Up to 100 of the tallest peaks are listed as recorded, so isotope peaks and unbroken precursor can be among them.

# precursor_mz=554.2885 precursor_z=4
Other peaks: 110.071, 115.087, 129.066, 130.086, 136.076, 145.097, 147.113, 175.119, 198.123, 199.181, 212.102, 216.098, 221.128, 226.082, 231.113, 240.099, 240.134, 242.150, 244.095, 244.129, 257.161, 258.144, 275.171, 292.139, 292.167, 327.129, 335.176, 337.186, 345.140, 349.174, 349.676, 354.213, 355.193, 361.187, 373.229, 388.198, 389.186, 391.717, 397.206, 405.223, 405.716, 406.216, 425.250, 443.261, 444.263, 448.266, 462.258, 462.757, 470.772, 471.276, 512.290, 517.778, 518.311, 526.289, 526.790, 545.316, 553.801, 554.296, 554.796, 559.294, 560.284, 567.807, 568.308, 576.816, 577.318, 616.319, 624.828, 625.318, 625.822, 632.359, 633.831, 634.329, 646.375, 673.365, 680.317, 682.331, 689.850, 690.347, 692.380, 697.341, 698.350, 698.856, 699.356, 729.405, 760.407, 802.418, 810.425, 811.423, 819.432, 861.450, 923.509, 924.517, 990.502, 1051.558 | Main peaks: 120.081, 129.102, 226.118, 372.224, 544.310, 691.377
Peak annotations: 372.224 (y3) | 120.081 (imm F) | 129.102 (y1-H2O) | 226.118 (int PQ) | 691.377 (y6) | 544.310 (y5) | 443.261 (y4) | 526.289 (b9^2) | 697.341 (b6) | 405.716 (b7^2) | 349.174 (b6^2) | 462.258 (b8^2) | 567.807 (b10-H2O^2) | 110.071 (imm H) | 698.350 (b6 M+1) | 406.216 (b7^2 M+1) | 923.509 (b8) | 136.076 (imm Y) | 373.229 (y3 M+1) | 258.144 (y2-NH3) | 810.425 (b7) | 337.186 (y6-H2O^2) | 147.113 (y1) | 633.831 (b11^2) | 526.790 (b9^2 M+1) | 692.380 (y6 M+1) | 405.223 (int PGHL) | 130.086 (y1-NH3) | 275.171 (y2) | 198.123 (int PQ-CO) | 568.308 (b10-H2O^2 M+1) | 625.318 (b11-NH3^2) | 576.816 (b10^2) | 389.186 (b3-NH3) | 462.757 (b8^2 M+1) | 518.311 (int PGHLL) | 545.316 (y5 M+1) | 216.098 (int TN) | 924.517 (b8 M+1) | 634.329 (b11^2 M+1) | 349.676 (b6^2 M+1) | 355.193 (y3-NH3) | 517.778 (b9-NH3^2) | 673.365 (y6-H2O) | 354.213 (y3-H2O) | 560.284 (b5) | 212.102 (int NP) | 577.318 (b10^2 M+1) | 257.161 (y2-H2O) | 680.317 (b6-NH3) | 819.432 (y7) | 327.129 (int TNE-H2O) | 811.423 (b7 M+1) | 388.198 (b3-H2O) | 624.828 (b11-H2O^2) | 397.206 (b7-NH3^2) | 242.150 (int LQ) | 292.139 (int PGH) | 425.250 (y4-H2O) | 345.140 (int TNE) | 625.822 (b11-NH3^2 M+1) | 444.263 (y4 M+1) | 699.356 (b6 M+2) | 292.167 (b2) | 1051.558 (b9)
Possible peptides: {"KYNPGHLLQTNEQFTAPQK": "high"}
Mods: none; Error: +0.9 ppm; Bond coverage: 15 of 18; Observed mass: 2213.125 Da; Order not shown by the fragments: K1-Y2, N3-G5

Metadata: Sample details: run type: standard. Fragmentation was done with HCD. Material: synthetic peptides.